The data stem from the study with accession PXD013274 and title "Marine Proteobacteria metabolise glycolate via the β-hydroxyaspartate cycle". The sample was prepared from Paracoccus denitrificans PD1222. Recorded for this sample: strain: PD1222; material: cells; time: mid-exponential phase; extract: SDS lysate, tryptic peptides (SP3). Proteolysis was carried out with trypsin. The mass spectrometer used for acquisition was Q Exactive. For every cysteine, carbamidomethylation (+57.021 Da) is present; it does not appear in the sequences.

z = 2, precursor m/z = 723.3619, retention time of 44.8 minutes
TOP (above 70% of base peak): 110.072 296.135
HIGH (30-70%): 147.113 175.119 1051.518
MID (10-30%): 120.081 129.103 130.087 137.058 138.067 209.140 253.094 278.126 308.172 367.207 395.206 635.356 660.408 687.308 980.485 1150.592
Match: ASHVAMQAGADFIK, probability 90%
PTMs: none
Precursor error: -2.8 ppm
Cleavages seen: 4 of 13
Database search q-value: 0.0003
Species: Paracoccus denitrificans
Observed mass: 1444.709 Da
Order not fixed by the main ion series: A1-H3, M6-I13
Interpreted peaks: 296.135 b3 | 110.072 imm(H) | 1051.518 y10 | 147.113 y1 | 395.206 b4 | 129.103 y1-H2O | 278.126 b3-H2O | 130.087 y1-NH3 | 120.081 imm(F) | 980.485 y9 | 308.172 int. HVA | 1150.592 y11 | 367.207 a4